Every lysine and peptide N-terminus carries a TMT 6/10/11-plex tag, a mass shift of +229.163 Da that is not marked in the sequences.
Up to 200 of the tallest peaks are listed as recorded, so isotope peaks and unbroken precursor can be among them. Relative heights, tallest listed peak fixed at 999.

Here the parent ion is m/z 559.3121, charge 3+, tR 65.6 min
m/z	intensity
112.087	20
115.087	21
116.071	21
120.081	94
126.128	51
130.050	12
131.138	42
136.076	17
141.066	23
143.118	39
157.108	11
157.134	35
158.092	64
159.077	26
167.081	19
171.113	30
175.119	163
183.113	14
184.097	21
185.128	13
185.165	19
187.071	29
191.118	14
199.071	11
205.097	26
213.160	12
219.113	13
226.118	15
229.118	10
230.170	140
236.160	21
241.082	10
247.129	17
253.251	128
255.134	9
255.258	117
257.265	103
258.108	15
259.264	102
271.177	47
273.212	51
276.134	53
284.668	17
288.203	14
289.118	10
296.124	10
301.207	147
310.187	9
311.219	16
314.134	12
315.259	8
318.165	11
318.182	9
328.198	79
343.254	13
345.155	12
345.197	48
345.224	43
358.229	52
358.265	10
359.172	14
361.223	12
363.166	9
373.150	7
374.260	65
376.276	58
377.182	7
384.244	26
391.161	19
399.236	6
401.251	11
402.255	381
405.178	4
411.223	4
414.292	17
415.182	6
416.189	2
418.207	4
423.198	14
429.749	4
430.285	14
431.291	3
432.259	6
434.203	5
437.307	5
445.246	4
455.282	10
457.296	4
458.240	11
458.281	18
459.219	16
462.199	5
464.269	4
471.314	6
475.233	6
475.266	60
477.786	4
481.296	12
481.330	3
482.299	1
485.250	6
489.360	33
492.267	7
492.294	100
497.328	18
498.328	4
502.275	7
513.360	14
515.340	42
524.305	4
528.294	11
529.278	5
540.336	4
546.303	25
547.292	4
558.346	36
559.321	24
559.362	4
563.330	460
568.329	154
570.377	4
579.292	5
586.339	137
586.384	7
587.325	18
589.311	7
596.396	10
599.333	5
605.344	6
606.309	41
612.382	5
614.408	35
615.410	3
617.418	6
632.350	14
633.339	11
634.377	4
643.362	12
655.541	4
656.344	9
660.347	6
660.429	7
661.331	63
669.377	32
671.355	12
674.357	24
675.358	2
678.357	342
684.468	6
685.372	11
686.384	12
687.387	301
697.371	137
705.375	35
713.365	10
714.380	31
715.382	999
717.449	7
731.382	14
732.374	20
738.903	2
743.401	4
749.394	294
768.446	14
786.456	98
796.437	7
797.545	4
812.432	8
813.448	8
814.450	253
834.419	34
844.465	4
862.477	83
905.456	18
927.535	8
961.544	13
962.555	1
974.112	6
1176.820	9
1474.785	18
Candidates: {"ATPSEVLAN(+0.98)AFGLR": 0.99}
Modifications: deamidation on N9 | Monoisotopic mass: 1674.9144 Da | Precursor error: +0.1 ppm | Explained intensity: 74% | Bonds covered: 13 of 13 | Order not shown by the fragments: none
Marked peaks:
  112.087 imm. R-NH3
  120.081 imm. F
  126.128 reporter
  131.138 reporter
  143.118 internal-GL-CO
  157.108 y1-H2O
  157.134 internal-LA-CO
  158.092 y1-NH3
  159.077 internal-AN(+0.98)-CO
  171.113 internal-GL
  175.119 y1
  185.128 internal-LA
  185.165 internal-VL-CO
  187.071 internal-AN(+0.98)
  191.118 internal-AF-CO
  205.097 internal-FG
  213.160 internal-VL
  219.113 internal-AF
  229.118 internal-EV
  230.170 intact tag
  258.108 internal-AN(+0.98)A
  271.177 y2-NH3
  273.212 a1
  276.134 internal-AFG
  288.203 y2
  296.124 internal-PSE-H2O
  301.207 b1
  314.134 internal-PSE
  318.182 internal-FGL
  328.198 y3-NH3
  345.224 y3
  374.260 a2
  384.244 b2-H2O
  391.161 internal-N(+0.98)AFG
  402.255 b2
  405.178 internal-AN(+0.98)AF
  415.182 internal-TPSE
  416.189 internal-TPSE iso1
  471.314 a3
  475.266 y4-NH3
  481.296 b3-H2O
  482.299 b3-H2O iso1
  492.294 y4
  546.303 y5-NH3
  558.346 a4
  563.330 y5
  568.329 b4-H2O
  586.339 b4
  589.311 y11++
  661.331 y6-NH3
  678.357 y6
  687.387 a5
  697.371 b5-H2O
  715.382 b5
  732.374 y7-NH3
  749.394 y7
  786.456 a6
  796.437 b6-H2O
  814.450 b6
  862.477 y8
  927.535 b7
  961.544 y9
  962.555 y9 iso1

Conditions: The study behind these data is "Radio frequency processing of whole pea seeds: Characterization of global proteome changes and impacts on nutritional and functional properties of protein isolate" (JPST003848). The origin of the sample is Lathyrus oleraceus subsp. oleraceus. Sample conditions: material: seed protein isolate. Digestion protease: trypsin. The spectra were recorded on Q Exactive.